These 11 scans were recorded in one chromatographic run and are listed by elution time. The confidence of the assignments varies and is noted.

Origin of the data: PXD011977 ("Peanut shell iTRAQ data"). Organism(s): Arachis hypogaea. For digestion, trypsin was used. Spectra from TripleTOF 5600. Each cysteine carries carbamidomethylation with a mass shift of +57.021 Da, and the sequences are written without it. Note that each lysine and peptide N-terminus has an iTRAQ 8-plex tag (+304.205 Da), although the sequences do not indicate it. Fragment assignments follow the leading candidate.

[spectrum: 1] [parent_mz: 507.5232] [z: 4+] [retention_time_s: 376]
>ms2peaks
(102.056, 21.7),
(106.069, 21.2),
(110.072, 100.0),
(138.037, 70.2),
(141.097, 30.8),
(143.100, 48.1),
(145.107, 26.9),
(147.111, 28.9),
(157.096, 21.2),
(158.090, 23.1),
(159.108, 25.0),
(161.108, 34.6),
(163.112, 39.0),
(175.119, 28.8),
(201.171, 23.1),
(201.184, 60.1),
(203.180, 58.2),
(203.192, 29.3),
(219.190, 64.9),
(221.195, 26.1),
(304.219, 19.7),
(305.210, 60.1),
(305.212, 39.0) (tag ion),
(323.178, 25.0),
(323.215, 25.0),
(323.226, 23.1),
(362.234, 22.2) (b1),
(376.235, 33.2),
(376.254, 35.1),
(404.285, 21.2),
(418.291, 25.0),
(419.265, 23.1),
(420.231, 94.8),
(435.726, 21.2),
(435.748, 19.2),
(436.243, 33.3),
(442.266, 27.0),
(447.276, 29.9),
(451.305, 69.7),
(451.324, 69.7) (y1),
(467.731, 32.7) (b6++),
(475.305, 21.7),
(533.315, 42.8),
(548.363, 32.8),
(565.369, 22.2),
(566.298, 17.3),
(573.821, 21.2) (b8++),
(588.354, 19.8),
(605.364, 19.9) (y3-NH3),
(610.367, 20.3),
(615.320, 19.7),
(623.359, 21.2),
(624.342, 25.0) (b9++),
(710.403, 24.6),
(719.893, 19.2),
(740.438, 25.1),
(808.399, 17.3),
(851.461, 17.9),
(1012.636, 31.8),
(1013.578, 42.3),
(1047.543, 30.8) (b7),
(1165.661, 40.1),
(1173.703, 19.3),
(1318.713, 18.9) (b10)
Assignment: GM[Oxidation]RPGDIVTASNGK (prob. 0.45) / another sequence or form (prob. 0.55)

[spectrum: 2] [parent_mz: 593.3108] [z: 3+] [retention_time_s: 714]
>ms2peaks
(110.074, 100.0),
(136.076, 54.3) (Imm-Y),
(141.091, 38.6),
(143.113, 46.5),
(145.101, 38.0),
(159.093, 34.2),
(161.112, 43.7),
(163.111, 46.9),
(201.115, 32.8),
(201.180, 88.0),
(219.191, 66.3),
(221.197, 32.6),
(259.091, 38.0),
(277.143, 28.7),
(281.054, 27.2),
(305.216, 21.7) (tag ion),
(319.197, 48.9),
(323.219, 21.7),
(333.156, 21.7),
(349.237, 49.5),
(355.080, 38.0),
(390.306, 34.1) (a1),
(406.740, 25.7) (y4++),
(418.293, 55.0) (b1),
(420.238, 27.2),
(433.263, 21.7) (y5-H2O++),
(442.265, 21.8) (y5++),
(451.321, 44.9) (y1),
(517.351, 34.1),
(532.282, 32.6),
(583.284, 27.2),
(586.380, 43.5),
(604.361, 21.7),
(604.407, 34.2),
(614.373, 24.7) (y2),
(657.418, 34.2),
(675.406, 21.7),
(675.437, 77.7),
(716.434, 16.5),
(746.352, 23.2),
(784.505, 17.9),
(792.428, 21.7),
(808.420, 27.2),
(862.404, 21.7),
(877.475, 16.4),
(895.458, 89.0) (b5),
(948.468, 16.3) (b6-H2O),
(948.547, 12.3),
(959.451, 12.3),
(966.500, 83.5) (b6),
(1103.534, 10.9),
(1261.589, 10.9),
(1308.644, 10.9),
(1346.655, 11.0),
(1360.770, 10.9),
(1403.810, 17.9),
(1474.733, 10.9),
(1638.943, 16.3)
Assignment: LDM[Oxidation]NTAPTYK (prob. 0.30) / another sequence or form (prob. 0.70)

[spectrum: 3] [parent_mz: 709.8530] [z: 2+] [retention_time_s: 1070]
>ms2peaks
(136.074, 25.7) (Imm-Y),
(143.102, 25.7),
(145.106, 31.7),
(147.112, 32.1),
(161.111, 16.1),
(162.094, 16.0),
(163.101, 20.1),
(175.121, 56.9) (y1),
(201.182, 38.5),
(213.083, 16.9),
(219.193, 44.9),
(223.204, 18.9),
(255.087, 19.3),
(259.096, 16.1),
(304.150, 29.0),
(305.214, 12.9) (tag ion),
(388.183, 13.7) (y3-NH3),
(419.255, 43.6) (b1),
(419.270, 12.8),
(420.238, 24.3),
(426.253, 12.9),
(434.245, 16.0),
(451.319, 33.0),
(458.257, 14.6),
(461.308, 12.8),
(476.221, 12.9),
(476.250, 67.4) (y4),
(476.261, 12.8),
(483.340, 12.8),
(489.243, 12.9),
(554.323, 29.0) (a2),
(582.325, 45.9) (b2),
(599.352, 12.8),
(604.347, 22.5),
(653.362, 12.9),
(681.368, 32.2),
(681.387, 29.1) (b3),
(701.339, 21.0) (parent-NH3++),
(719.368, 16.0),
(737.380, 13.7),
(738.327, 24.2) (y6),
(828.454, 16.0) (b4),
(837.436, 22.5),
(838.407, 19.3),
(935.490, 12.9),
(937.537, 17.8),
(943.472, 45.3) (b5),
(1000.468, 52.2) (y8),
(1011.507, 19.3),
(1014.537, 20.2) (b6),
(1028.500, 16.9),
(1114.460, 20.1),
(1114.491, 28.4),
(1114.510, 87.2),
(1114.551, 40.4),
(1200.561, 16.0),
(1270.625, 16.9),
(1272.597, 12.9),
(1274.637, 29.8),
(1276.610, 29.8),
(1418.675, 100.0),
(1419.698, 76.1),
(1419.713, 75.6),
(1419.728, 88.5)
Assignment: NYVFDATER (prob. 0.80) / another sequence or form (prob. 0.20)

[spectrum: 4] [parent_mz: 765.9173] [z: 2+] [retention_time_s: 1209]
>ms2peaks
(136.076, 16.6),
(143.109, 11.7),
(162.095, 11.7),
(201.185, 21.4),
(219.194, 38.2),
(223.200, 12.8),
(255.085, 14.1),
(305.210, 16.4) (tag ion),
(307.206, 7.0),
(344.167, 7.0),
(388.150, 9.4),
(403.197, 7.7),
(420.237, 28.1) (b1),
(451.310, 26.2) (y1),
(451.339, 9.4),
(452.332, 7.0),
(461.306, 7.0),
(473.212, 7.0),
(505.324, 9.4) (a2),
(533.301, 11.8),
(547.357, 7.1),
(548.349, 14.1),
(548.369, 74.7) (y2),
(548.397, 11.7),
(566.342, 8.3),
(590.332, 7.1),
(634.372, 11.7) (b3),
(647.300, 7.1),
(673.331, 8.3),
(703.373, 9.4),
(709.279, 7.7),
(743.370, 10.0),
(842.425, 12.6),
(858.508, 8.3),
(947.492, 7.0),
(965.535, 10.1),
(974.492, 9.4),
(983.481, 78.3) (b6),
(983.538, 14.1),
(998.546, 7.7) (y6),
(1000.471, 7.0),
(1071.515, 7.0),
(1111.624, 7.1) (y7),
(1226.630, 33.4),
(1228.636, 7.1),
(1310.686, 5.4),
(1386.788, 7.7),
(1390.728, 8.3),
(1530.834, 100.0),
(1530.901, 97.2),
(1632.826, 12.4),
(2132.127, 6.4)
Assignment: DITSFDPK (prob. 0.65) / another sequence or form (prob. 0.35)

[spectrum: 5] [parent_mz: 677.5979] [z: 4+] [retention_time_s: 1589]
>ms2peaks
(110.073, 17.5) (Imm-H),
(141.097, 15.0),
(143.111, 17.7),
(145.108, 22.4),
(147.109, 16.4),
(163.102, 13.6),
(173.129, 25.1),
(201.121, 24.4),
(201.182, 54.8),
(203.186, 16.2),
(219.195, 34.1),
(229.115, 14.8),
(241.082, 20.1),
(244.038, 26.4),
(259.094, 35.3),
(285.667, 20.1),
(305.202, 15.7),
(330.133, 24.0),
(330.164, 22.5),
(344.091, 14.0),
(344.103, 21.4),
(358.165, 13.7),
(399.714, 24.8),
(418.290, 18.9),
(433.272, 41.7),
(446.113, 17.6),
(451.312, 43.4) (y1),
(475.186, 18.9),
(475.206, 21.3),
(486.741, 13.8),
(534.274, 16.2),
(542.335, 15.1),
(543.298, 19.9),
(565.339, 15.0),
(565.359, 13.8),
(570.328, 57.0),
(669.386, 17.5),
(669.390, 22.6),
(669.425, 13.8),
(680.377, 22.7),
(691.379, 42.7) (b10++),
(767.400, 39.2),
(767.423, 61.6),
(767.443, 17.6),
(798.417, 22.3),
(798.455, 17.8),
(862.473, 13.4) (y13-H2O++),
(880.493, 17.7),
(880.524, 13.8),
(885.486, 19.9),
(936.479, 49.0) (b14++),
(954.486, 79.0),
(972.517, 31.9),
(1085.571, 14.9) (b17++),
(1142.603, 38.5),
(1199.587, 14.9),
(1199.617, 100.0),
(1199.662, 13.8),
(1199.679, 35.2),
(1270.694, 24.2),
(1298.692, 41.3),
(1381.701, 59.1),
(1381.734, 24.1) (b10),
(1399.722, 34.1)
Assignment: SMSRTVSQLSHHTDANLSK (prob. 0.35) / another sequence or form (prob. 0.65)

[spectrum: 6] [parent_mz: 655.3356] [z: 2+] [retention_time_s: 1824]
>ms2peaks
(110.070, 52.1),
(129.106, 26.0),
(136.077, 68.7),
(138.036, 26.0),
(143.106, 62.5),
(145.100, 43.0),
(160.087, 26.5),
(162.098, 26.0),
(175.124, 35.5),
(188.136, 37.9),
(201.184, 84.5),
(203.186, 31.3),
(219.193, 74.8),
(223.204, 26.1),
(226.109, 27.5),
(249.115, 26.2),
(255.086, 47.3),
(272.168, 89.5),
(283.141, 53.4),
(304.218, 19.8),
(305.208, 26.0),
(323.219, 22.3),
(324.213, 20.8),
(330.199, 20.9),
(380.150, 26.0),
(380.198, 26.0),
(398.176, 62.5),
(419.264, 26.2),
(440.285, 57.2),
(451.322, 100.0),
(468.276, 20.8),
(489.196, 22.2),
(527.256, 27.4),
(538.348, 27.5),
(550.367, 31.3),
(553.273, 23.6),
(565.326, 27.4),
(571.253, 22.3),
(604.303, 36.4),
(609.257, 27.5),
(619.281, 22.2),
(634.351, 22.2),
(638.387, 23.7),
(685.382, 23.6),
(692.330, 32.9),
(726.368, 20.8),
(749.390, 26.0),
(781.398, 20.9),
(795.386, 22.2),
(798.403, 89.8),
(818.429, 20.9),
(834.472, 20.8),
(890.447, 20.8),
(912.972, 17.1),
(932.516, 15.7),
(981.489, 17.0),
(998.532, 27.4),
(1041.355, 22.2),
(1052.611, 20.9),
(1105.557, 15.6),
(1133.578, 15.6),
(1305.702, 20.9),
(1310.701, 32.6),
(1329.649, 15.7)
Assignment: no peptide assigned

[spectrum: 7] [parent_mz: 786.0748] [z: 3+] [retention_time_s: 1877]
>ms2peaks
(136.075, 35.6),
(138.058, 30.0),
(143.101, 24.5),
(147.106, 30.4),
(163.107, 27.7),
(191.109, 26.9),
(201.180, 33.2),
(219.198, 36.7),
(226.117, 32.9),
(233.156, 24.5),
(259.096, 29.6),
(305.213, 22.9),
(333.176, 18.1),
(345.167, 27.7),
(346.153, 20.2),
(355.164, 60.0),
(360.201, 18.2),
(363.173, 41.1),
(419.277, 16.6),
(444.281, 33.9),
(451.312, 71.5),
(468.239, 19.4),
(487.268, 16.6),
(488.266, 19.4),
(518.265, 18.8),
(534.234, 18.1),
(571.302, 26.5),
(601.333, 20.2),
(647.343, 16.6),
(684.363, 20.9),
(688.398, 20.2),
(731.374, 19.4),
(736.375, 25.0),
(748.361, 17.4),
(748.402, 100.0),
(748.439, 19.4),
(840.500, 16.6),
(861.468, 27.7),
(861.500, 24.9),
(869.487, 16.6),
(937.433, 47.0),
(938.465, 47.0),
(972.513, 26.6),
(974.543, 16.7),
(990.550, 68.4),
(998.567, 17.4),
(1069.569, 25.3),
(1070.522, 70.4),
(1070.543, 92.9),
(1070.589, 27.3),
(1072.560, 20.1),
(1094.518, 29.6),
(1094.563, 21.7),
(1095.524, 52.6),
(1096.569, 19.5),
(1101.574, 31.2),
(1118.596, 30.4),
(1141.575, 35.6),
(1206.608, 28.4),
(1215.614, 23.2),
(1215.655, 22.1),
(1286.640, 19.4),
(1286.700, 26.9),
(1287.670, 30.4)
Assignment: unknown

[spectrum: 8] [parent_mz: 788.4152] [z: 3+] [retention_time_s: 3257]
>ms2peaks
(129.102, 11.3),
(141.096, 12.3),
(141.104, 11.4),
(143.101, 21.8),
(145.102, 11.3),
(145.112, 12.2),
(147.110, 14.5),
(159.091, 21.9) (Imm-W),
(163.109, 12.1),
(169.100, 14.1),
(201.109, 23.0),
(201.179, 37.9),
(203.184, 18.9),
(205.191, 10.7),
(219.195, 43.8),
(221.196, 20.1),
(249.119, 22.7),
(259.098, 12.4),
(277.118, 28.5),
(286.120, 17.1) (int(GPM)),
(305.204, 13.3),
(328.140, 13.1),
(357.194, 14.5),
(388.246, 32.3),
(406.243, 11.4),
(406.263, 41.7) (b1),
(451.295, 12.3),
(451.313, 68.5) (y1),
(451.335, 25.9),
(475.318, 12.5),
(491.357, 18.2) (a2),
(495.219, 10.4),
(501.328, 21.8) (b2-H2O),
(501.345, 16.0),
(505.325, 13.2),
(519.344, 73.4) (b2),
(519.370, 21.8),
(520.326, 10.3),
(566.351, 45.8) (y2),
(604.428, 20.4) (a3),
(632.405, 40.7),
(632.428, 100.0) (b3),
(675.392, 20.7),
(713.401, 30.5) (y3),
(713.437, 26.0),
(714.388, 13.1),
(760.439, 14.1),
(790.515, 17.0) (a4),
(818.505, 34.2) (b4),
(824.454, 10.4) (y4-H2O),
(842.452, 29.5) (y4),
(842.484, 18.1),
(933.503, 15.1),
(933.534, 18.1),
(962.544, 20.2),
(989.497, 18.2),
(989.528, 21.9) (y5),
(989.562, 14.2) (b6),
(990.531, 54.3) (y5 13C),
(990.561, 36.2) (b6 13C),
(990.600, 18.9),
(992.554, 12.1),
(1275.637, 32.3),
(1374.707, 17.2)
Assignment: TIIWNGPMGVFEFDK as its M+1 isotope (prob. 0.90)
PTMs: only the fixed ones; Chemical formula: C97[13C]14H168N24[15N]2O28S; Order not shown by the fragments: N5-G6, P7-V10

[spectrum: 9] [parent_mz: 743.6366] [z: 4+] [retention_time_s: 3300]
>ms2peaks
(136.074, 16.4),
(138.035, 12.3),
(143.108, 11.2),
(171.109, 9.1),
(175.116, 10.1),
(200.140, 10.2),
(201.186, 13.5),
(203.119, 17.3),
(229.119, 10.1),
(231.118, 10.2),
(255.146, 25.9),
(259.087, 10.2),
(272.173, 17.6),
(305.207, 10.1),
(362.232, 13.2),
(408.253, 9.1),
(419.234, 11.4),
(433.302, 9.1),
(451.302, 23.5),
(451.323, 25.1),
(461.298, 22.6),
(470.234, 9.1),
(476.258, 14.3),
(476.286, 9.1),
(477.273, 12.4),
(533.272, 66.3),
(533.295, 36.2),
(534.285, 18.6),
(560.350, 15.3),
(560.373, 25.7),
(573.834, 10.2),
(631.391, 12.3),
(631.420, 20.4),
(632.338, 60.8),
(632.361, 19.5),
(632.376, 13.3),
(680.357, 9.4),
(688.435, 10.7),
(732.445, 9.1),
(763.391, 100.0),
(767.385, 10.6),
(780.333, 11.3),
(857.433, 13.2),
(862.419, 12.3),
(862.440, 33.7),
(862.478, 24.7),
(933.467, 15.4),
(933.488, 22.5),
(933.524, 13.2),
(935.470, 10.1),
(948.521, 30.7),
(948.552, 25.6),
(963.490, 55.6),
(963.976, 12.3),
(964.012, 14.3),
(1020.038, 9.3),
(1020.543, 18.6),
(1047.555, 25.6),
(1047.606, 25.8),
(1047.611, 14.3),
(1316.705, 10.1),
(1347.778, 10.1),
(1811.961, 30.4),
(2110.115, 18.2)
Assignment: unassigned

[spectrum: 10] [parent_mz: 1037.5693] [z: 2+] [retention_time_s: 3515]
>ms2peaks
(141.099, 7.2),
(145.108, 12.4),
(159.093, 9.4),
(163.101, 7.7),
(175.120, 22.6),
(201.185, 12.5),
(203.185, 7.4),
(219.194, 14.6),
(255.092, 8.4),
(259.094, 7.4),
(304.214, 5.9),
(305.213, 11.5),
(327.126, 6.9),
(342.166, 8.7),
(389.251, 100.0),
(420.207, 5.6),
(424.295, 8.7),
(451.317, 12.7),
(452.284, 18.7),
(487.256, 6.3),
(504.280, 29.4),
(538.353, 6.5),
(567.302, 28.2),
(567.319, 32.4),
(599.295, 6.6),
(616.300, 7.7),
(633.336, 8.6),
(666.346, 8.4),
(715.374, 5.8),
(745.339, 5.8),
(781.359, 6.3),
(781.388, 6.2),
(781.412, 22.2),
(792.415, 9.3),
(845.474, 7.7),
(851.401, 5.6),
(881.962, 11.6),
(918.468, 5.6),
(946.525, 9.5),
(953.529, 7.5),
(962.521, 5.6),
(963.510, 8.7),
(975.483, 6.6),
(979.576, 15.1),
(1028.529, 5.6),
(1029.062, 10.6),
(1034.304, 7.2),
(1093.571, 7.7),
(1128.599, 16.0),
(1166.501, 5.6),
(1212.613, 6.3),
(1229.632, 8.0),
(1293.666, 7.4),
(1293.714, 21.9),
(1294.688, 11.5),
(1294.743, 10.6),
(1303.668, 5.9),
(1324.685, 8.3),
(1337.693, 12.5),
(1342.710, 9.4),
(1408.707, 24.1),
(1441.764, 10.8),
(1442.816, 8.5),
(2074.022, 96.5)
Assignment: unassigned

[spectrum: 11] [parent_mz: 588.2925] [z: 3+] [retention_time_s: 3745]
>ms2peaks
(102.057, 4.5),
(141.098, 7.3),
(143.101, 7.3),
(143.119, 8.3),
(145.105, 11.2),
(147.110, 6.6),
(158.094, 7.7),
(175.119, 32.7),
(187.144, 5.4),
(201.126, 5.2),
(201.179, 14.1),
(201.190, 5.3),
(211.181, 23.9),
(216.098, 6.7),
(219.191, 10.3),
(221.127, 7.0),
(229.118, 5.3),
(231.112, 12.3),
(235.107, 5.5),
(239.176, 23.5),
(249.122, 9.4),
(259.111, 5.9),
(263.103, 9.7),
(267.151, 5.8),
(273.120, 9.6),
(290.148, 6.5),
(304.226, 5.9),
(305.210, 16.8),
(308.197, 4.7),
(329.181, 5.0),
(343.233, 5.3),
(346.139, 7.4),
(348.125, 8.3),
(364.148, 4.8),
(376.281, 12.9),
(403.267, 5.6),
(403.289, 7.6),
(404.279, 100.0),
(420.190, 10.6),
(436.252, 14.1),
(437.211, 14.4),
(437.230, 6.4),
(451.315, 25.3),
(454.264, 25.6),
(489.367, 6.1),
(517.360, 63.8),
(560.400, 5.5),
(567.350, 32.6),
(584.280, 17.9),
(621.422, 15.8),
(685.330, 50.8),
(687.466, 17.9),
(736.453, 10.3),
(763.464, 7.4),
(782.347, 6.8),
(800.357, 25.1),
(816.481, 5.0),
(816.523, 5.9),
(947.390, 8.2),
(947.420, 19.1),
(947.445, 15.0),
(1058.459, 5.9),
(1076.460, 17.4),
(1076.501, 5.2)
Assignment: no confident match